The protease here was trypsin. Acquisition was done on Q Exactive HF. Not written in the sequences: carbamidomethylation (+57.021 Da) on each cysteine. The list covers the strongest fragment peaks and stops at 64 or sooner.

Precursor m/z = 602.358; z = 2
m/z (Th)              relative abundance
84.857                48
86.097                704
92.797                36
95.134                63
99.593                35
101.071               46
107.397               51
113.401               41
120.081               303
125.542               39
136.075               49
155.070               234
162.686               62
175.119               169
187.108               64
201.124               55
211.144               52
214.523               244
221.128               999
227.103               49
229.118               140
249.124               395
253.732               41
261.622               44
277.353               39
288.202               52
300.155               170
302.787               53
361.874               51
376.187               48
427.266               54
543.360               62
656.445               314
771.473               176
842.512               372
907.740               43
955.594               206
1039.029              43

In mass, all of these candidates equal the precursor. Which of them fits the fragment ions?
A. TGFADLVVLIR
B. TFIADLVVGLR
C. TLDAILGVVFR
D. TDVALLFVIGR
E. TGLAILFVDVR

TFIADLVVGLR, listed as B.

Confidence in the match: 0.99
Marked peaks:
- y1, 175.119
- y2, 288.202
- y5, 543.360
- y6, 656.445
- y7, 771.473
- y8, 842.512
- y9, 955.594
- b2, 249.124
- y4-NH3, 427.266
- a2, 221.128
- DL-CO internal, 201.124
- DL internal, 229.118
- IAD internal, 300.155
- imm(L/I), 86.097
- imm(F), 120.081